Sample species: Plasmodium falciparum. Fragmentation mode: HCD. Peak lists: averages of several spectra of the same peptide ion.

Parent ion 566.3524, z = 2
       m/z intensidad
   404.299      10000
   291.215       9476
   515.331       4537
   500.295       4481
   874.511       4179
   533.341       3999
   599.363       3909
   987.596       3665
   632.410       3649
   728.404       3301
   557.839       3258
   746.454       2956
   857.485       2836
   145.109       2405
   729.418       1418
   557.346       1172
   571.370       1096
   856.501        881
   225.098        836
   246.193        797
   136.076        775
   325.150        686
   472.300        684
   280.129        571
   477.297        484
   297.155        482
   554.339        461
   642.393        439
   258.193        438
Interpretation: (+144.10)-IQNVEIK(+144.10)
Probability: 99%
PTMs: an iTRAQ 4-plex tag on the N-terminus and an iTRAQ 4-plex tag on K7; Molecular formula: C45[13C]6H90N12[15N]2O14; Calculated mass: 1130.6903 Da; Residues whose order the peaks leave open: none
Assignments: 404.299: y2, 291.215: y1, 515.331: y3-H2O, 500.295: b3, 874.511: y6, 533.341: y3, 599.363: b4, 632.410: y4, 728.404: b5, 557.839: parent-NH3^2, 746.454: y5, 857.485: y6-NH3, 145.109: whole tag, 729.418: b5 M+1, 557.346: parent-H2O^2, 571.370: a4, 856.501: y6-H2O, 472.300: a3, 258.193: b1